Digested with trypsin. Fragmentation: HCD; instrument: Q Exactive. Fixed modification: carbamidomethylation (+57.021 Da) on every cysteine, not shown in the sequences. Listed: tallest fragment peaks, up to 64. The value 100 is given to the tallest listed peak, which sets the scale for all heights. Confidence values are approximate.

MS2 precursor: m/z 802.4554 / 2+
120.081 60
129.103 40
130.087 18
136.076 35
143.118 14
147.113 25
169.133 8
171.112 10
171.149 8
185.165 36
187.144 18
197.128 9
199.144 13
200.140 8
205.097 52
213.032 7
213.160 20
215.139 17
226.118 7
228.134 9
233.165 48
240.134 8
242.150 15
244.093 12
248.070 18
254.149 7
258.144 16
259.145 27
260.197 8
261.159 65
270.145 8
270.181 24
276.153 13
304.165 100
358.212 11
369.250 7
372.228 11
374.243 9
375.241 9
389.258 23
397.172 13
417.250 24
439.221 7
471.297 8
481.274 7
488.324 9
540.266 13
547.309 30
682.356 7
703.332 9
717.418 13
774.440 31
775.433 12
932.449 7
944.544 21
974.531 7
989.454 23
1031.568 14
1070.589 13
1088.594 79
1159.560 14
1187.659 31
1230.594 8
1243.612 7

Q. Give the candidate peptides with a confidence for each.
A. FGVLVGSGIGGIGTIEK (99%)

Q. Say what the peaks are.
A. 120.08: immonium F; 129.10: y1-18; 130.09: y1-17; 143.12: internal GI-28; 147.11: y1; 171.11: internal GI; 185.17: internal VL-28; 187.14: internal TI-28; 197.13: internal TI-18; 205.10: b2; 213.16: internal VL; 215.14: internal TI; 228.13: internal GIG; 258.14: y2-18; 270.18: internal GVL; 276.15: y2; 304.17: b3; 369.25: internal GVLV; 417.25: b4; 547.31: y5; 717.42: y7; 774.44: y8; 944.54: y10; 1031.57: y11; 1070.59: y12-18; 1088.59: y12; 1187.66: y13

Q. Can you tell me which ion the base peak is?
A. m/z 304.165 is due to b3, that is, the first 3 residues (FGV), charge 1+.

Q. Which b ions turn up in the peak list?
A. b2, b3 and b4.